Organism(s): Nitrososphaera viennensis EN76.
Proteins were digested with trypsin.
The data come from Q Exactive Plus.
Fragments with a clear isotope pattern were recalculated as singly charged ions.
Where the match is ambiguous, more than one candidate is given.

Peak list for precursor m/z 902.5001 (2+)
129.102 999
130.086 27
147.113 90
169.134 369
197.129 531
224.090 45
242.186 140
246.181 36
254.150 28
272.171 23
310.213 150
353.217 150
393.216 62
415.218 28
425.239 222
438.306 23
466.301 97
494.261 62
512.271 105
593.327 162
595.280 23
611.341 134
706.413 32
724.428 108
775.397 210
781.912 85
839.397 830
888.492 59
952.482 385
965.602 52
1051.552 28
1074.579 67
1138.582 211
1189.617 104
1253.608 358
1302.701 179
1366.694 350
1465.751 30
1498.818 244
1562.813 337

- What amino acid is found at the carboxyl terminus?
  It is lysine (K).

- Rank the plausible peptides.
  {"IKPVIDSVLPFSDM(+15.99)VK": 0.99}

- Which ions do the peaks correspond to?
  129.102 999 y1-H2O+
130.086 27 y1-NH3+
147.113 90 y1+
169.134 369 internal PV-CO
197.129 531 internal PV
224.090 45 ?
242.186 140 b2+
246.181 36 y2+
254.150 28 ?
272.171 23 ?
310.213 150 internal PVI
353.217 150 ?
393.216 62 y3+
415.218 28 internal VIDS
425.239 222 internal PVID
438.306 23 b4+
466.301 97 ?
494.261 62 ?
512.271 105 internal PVIDS
593.327 162 ?
595.280 23 y5+
611.341 134 internal PVIDSV
706.413 32 ?
724.428 108 ?
775.397 210 y7-CH4SO+
781.912 85 y14++
839.397 830 y7+
888.492 59 ?
952.482 385 y8+
965.602 52 b9+
1051.552 28 y9+
1074.579 67 y10-CH4SO+
1138.582 211 y10+
1189.617 104 y11-CH4SO+
1253.608 358 y11+
1302.701 179 y12-CH4SO+
1366.694 350 y12+
1465.751 30 y13+
1498.818 244 y14-CH4SO+
1562.813 337 y14+

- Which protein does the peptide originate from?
  Putative NAD-dependent alcohol dehydrogenase (adh4, A0A060HUC6), residues 316 to 331.

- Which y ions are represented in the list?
  y1, y2, y3, y5, y7, y8, y9, y10, y11, y12, y13 and y14.